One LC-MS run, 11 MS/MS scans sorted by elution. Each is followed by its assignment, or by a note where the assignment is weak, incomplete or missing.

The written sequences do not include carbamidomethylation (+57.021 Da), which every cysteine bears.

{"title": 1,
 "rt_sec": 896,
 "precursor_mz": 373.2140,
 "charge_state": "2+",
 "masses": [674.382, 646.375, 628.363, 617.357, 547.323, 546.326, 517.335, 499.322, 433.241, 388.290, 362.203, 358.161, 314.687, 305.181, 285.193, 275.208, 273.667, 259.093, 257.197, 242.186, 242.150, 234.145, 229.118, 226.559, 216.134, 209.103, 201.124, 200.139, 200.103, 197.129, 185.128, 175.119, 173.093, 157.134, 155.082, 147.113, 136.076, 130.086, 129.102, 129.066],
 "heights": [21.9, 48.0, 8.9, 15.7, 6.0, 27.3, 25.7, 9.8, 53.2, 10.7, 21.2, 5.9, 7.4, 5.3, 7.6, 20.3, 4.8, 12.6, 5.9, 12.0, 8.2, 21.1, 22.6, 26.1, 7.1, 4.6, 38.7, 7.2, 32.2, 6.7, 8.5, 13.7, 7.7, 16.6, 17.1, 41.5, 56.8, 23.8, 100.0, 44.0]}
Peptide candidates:
* AGALAGASK, probability 0.99
Source protein: Uncharacterized protein (Ferpe_1999, H9UEV4) | Precursor neutral mass: 744.413 Da | Order taken from the database: none
Identified fragments: 129.07 (b(2)) | 129.10 (y(1)-H2O) | 130.09 (y(1)-NH3) | 147.11 (y(1)) | 173.09 (y(4)-NH3^2) | 200.10 (b(3)) | 216.13 (y(2)-H2O) | 234.15 (y(2)) | 242.15 (internal GAL) | 273.67 (y(6)^2) | 305.18 (y(3)) | 362.20 (y(4)) | 433.24 (y(5)) | 546.33 (y(6)) | 617.36 (y(7)) | 674.38 (y(8))

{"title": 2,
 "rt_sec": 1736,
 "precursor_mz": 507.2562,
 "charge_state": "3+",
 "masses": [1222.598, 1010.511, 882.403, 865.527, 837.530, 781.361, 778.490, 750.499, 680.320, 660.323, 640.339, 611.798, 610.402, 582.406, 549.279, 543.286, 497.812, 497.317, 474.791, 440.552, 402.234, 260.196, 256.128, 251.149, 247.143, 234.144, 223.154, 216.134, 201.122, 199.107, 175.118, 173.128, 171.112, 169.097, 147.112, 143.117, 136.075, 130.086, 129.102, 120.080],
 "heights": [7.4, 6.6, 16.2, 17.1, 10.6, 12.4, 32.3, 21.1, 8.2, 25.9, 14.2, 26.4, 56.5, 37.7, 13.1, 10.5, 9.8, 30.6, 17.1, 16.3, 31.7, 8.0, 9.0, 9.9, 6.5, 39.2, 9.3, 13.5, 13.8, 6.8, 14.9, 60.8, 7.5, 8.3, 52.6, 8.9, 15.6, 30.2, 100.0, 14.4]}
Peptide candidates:
* TVPPDKTTMCITR, probability 0.99
Source protein: UDP-glucose 4-epimerase (Ferpe_0104, H9U9S3) | Precursor neutral mass: 1518.747 Da | Order taken from the database: T1-V2, P4-D5, K6-T7, C10-T12
Identified fragments: 173.13 (a(2)) | 175.12 (y(1)) | 201.12 (b(2)) | 440.55 (y(11)^3) | 549.28 (y(4)) | 611.80 (y(10)^2) | 660.32 (y(11)^2) | 680.32 (y(5)) | 781.36 (y(6)) | 1010.51 (y(8)) | 1222.60 (y(10))
Likely co-fragmented peptide: RIINIPASK (2+, m/z 506.32): 147.11 (y(1)) | 234.14 (y(2)) | 402.23 (y(4)) | 497.32 (b(4)) | 610.40 (b(5)) | 778.49 (b(7)) | 865.53 (b(8))

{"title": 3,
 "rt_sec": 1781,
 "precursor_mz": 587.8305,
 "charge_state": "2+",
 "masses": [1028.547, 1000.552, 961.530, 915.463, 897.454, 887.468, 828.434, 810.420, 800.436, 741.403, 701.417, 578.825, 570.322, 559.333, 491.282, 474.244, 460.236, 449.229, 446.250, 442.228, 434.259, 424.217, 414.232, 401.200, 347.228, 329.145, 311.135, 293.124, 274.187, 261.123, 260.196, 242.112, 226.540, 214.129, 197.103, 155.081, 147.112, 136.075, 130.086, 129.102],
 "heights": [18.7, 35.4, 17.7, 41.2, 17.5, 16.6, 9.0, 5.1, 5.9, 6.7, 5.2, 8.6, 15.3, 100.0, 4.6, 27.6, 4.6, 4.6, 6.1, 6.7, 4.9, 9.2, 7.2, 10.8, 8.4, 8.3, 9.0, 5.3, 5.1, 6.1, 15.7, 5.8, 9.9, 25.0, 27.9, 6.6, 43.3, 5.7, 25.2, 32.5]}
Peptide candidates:
* GRPYIPGSSLK, probability 0.99
Source protein: CRISPR system Cms endoribonuclease Csm3 (Ferpe_1552, H9UDM6) | Precursor neutral mass: 1173.646 Da | Order taken from the database: G1-R2, P3-Y4, I5-P6
Identified fragments: 129.10 (y(1)-H2O) | 130.09 (y(1)-NH3) | 136.08 (imm. Y) | 147.11 (y(1)) | 155.08 (internal PG) | 197.10 (b(2)-NH3) | 214.13 (b(2)) | 242.11 (internal PGS) | 260.20 (y(2)) | 261.12 (internal PY) | 329.15 (internal PGSS) | 347.23 (y(3)) | 434.26 (y(4)) | 442.23 (internal PGSSL) | 446.25 (a(4)) | 449.23 (b(9)-H2O^2) | 474.24 (b(4)) | 491.28 (y(5)) | 570.32 (y(6)-H2O) | 578.83 (prec-H2O^2) | 701.42 (y(7)) | 741.40 (b(7)) | 800.44 (a(8)) | 810.42 (b(8)-H2O) | 828.43 (b(8)) | 887.47 (a(9)) | 897.45 (b(9)-H2O) | 915.46 (b(9)) | 961.53 (y(9)) | 1000.55 (a(10)) | 1028.55 (b(10))

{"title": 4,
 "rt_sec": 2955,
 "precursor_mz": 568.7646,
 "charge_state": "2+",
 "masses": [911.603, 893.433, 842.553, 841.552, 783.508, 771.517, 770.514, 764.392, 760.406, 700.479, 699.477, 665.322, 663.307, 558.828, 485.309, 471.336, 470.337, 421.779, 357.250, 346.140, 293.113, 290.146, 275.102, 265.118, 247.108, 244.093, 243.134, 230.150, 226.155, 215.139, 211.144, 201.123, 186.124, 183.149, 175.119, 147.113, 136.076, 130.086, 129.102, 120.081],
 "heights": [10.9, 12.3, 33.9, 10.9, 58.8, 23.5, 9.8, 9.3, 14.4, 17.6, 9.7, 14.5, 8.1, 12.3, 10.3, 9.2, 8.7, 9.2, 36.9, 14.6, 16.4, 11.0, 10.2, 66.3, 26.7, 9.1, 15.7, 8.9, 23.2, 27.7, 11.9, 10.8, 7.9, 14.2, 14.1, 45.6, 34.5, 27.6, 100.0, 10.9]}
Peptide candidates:
* NEEVLFDDR, probability 0.90
Source protein: Proline--tRNA ligase (proS, H9UAR4) | Precursor neutral mass: 1135.515 Da | Order taken from the database: N1-E2, L5-D7
Identified fragments: 120.08 (imm. F) | 175.12 (y(1)) | 244.09 (b(2)) | 290.15 (y(2)) | 665.32 (y(5)) | 764.39 (y(6)) | 893.43 (y(7))

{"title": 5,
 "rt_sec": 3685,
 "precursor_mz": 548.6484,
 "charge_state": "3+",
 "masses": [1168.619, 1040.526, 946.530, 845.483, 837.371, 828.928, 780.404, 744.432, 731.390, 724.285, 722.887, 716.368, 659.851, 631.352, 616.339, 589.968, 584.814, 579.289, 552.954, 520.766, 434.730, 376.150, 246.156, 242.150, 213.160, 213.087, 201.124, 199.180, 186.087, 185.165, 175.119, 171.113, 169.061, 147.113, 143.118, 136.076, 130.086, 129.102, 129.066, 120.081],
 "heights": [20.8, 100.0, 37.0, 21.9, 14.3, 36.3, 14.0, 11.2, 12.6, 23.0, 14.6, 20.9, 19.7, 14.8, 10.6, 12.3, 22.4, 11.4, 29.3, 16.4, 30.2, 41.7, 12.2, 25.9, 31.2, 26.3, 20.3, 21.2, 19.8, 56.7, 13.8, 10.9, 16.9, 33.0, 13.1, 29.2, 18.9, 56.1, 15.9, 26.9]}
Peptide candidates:
* VLLSDGLTTIQKEAR, probability 0.99
Source protein: PEGA domain-containing protein (Ferpe_2034, H9UEY8) | Precursor neutral mass: 1642.923 Da | Order taken from the database: V1-L2, D5-L7, Q11-E13
Identified fragments: 175.12 (y(1)) | 185.17 (a(2)) | 213.16 (b(2)) | 246.16 (y(2)) | 616.34 (y(11)^2) | 631.35 (y(5)) | 659.85 (y(12)^2) | 744.43 (y(6)) | 845.48 (y(7)) | 946.53 (y(8))

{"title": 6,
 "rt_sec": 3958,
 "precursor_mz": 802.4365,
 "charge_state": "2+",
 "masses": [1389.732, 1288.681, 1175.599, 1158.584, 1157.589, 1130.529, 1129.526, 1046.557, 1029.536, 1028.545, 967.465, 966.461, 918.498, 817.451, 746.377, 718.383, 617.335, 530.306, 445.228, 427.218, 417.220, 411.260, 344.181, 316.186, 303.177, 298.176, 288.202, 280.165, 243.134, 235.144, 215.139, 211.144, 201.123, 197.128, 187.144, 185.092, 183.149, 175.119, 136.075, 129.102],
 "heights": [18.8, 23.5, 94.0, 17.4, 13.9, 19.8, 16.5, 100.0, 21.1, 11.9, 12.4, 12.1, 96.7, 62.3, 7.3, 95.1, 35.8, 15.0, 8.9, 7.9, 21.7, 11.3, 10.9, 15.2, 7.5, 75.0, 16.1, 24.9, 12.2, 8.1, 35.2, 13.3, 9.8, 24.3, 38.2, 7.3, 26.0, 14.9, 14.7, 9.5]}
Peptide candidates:
* LTTLEQTVTSLNQR, probability 0.99
Source protein: S-layer protein (Ferpe_1133, H9UCJ1) | Precursor neutral mass: 1602.858 Da | Order taken from the database: L1-T2
Identified fragments: 175.12 (y(1)) | 187.14 (a(2)) | 197.13 (b(2)-H2O) | 201.12 (internal TV) | 215.14 (b(2)) | 243.13 (internal LE) | 298.18 (b(3)-H2O) | 303.18 (y(2)) | 316.19 (b(3)) | 344.18 (internal TLE) | 411.26 (b(4)-H2O) | 417.22 (y(3)) | 445.23 (internal TTLE) | 530.31 (y(4)) | 617.34 (y(5)) | 718.38 (y(6)) | 817.45 (y(7)) | 918.50 (y(8)) | 1028.55 (y(9)-H2O) | 1029.54 (y(9)-NH3) | 1046.56 (y(9)) | 1157.59 (y(10)-H2O) | 1158.58 (y(10)-H2O iso1) | 1175.60 (y(10)) | 1288.68 (y(11)) | 1389.73 (y(12))

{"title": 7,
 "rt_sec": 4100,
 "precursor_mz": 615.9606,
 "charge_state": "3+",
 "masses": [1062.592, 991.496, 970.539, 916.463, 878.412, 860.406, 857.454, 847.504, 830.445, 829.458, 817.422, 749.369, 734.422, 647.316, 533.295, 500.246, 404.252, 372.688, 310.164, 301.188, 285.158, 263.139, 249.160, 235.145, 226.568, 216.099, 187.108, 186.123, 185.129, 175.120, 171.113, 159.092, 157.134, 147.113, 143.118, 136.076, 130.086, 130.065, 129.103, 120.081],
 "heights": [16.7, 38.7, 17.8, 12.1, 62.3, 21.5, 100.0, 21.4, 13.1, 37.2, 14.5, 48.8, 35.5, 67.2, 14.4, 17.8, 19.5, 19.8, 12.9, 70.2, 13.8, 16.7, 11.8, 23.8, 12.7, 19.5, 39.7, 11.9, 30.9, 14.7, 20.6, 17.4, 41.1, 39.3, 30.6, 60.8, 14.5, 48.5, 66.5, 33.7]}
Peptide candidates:
* IAEMIKMYM(+15.99)EM(+15.99)AAPGK, probability 0.55
* IAEM(+15.99)IKMYM(+15.99)EMAAPGK, probability 0.10
* IAEMIKM(+15.99)YM(+15.99)EMAAPGK, probability 0.10
* IAEMIKM(+15.99)YMEM(+15.99)AAPGK, probability 0.05
The fragments leave the site open.
Precursor neutral mass: 1844.860 Da
Identified fragments (top candidate): 129.10 (y(1)-H2O) | 130.09 (y(1)-NH3) | 136.08 (imm. Y) | 147.11 (y(1)) | 157.13 (a(2)) | 185.13 (b(2)) | 186.12 (y(2)-H2O) | 187.11 (y(2)-NH3) | 301.19 (y(3)) | 817.42 (b(7))

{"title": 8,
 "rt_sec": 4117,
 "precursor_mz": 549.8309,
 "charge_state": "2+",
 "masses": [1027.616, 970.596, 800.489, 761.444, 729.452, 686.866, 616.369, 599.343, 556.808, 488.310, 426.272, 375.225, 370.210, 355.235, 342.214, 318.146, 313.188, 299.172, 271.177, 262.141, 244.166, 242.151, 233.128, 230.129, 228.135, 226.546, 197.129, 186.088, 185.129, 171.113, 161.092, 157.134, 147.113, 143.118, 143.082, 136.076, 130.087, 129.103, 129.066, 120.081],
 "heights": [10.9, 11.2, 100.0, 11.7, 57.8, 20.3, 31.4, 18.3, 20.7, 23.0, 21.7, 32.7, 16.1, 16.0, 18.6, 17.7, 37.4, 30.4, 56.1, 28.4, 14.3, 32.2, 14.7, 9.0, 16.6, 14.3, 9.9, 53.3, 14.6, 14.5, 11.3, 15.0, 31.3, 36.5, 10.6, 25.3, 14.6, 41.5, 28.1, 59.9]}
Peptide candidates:
* AGGLAIQILDK, probability 0.99
Source protein: 33 kDa chaperonin (hslO, H9U9P6) | Precursor neutral mass: 1097.647 Da | Order taken from the database: none
Identified fragments: 129.07 (b(2)) | 129.10 (y(1)-H2O) | 130.09 (y(1)-NH3) | 143.12 (internal GL-CO) | 147.11 (y(1)) | 157.13 (internal LA-CO) | 171.11 (internal GL) | 185.13 (internal LA) | 186.09 (b(3)) | 228.14 (internal GGL) | 242.15 (internal IQ) | 262.14 (y(2)) | 271.18 (a(4)) | 299.17 (b(4)) | 313.19 (internal AIQ) | 342.21 (a(5)) | 355.24 (internal IQI) | 370.21 (b(5)) | 375.23 (y(3)) | 426.27 (internal LAIQ) | 488.31 (y(4)) | 599.34 (y(5)-NH3) | 616.37 (y(5)) | 729.45 (y(6)) | 800.49 (y(7)) | 970.60 (y(9)) | 1027.62 (y(10))

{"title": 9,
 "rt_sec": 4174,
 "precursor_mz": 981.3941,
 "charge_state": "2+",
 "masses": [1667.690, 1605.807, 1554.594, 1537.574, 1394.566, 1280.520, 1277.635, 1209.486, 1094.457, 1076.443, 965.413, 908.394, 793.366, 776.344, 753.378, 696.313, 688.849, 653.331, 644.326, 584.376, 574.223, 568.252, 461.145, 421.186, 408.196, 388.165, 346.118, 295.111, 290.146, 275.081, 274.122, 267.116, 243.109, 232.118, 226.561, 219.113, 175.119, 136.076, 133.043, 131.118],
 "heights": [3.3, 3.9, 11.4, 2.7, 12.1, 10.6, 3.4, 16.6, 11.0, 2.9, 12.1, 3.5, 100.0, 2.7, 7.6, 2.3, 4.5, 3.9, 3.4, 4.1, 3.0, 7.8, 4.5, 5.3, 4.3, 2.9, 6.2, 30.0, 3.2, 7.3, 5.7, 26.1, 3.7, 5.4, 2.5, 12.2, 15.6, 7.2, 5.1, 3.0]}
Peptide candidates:
* YMICNADEGDPGAFMDR, probability 0.99
Source protein: NADH:ubiquinone oxidoreductase, NADH-binding (51 kD) subunit (Ferpe_1118, H9UCH6) | Precursor neutral mass: 1960.774 Da | Order taken from the database: Y1-M2, G12-A13
Identified fragments: 133.04 (imm. C(cam)) | 136.08 (imm. Y) | 175.12 (y(1)) | 219.11 (internal AF) | 267.12 (a(2)) | 274.12 (internal IC) | 275.08 (internal CN) | 290.15 (y(2)) | 295.11 (b(2)) | 346.12 (internal CNA) | 388.17 (internal ICN) | 408.20 (b(3)) | 421.19 (y(3)) | 461.15 (internal CNAD) | 568.25 (y(4)) | 696.31 (y(6)) | 776.34 (y(7)-NH3) | 793.37 (y(7)) | 908.39 (y(8)) | 965.41 (y(9)) | 1076.44 (y(10)-H2O) | 1094.46 (y(10)) | 1209.49 (y(11)) | 1280.52 (y(12)) | 1394.57 (y(13)) | 1537.57 (y(14)-NH3) | 1554.59 (y(14)) | 1667.69 (y(15))

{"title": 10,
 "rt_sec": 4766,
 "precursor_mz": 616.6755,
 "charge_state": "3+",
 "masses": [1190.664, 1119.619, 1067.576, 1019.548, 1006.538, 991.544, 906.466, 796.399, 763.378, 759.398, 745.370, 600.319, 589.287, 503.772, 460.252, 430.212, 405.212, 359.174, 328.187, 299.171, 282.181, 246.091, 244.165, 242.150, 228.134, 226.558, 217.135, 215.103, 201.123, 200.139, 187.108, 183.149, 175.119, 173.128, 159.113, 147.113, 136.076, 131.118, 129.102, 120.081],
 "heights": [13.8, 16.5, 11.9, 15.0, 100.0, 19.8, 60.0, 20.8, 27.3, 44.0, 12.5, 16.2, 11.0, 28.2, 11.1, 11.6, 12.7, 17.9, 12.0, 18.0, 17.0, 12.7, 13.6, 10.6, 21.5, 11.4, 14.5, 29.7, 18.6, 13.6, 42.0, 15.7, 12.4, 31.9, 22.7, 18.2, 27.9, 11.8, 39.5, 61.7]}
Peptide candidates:
* VSLMNLAIPITCKYPK, probability 0.90
Source protein: Carbohydrate ABC transporter substrate-binding protein, CUT1 family (Ferpe_1016, H9UC82) | Precursor neutral mass: 1847.005 Da | Order taken from the database: V1-S2, L3-L6, P9-I10, T11-Y14
Identified fragments: 129.10 (y(1)-H2O) | 136.08 (imm. Y) | 147.11 (y(1)) | 159.11 (a(2)) | 187.11 (b(2)) | 244.17 (y(2)) | 282.18 (b(3)-H2O) | 299.17 (internal NLA) | 359.17 (internal LMN) | 430.21 (internal MNLA) | 503.77 (y(8)^2) | 600.32 (internal PITCK) | 763.38 (internal PITCKY) | 796.40 (y(6)) | 1006.54 (y(8)) | 1119.62 (y(9)) | 1190.66 (y(10))
Likely co-fragmented peptide: DVIFGIEGVER (2+, m/z 617.33): 175.12 (y(1)) | 215.10 (b(2)) | 328.19 (b(3)) | 460.25 (y(4)) | 759.40 (y(7)) | 906.47 (y(8)) | 1019.55 (y(9))

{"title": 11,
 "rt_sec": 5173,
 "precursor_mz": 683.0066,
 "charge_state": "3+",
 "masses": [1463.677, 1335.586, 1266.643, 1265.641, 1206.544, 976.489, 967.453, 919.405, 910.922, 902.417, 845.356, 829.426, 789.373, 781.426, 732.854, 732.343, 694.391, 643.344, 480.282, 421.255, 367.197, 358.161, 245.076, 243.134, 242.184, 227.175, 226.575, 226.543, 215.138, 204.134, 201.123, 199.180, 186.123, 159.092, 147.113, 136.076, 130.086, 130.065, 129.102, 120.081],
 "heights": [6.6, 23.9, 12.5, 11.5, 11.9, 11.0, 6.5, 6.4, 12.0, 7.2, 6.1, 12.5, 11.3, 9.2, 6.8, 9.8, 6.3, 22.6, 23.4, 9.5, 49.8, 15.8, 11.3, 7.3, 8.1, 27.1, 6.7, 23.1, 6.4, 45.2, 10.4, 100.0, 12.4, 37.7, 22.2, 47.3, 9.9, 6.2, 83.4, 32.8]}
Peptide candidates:
* IIEDLKEDDFWYLYGK, probability 0.99
Source protein: Tetratricopeptide repeat protein (Ferpe_1288, H9UCX5) | Precursor neutral mass: 2045.998 Da | Order taken from the database: E3-L5
Identified fragments: 120.08 (imm. F) | 129.10 (y(1)-H2O) | 130.09 (y(1)-NH3) | 136.08 (imm. Y) | 147.11 (y(1)) | 159.09 (imm. W) | 186.12 (y(2)-H2O) | 199.18 (a(2)) | 204.13 (y(2)) | 215.14 (internal IE-CO) | 227.18 (b(2)) | 242.18 (internal LK) | 243.13 (internal IE) | 245.08 (internal ED) | 358.16 (internal IED) | 367.20 (y(3)) | 480.28 (y(4)) | 643.34 (y(5)) | 732.34 (y(11)^2) | 829.43 (y(6)) | 902.42 (y(14)-NH3^2) | 910.92 (y(14)^2) | 967.45 (y(15)^2) | 976.49 (y(7)) | 1206.54 (y(9)) | 1335.59 (y(10)) | 1463.68 (y(11))

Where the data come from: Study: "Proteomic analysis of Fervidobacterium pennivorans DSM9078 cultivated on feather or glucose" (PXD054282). This one is from Fervidobacterium pennivorans DSM 9078. Sample details: strain: DSM 9078; genome: CP003260. Enzymatic digestion was performed using trypsin. Mass spectrometer: Orbitrap Exploris 480.